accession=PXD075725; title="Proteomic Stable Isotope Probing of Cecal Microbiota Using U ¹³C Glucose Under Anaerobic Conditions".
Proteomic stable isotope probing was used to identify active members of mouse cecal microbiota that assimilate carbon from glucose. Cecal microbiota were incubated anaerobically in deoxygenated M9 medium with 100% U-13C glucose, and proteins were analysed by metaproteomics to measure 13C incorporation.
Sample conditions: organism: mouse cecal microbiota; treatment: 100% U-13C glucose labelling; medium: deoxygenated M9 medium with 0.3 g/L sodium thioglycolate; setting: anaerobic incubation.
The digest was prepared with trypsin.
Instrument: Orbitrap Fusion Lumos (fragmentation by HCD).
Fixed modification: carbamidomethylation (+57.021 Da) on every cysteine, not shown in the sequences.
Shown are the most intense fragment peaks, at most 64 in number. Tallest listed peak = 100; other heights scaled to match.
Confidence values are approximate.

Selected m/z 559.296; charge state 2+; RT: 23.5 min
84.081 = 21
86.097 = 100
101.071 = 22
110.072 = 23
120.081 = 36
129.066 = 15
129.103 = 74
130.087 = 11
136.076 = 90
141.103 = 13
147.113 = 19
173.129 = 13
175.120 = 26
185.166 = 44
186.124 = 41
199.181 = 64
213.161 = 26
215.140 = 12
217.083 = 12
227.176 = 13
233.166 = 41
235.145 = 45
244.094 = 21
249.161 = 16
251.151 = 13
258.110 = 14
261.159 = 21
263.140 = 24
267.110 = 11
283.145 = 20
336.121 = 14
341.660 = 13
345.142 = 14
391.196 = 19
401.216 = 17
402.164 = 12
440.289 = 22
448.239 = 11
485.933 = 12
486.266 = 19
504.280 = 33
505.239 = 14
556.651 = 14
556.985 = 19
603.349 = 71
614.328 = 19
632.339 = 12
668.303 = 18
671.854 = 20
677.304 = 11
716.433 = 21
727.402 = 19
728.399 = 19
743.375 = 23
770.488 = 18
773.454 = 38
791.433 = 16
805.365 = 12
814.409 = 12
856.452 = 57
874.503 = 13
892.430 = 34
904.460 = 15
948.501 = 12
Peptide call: GADTGIVLTDR
Reliability: 0.99
PTMs: none
Elemental formula: C46H80N14O18
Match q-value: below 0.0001
Measured neutral mass: 1116.577 Da
Peak labels:
mz,ion
86.097,Imm-L/I
101.071,a2
129.066,b2
175.120,y1
244.094,b3
345.142,b4
391.196,y3
402.164,b5
486.266,y4-H2O
504.280,y4
603.349,y5
716.433,y6
727.402,b8
773.454,y7
874.503,y8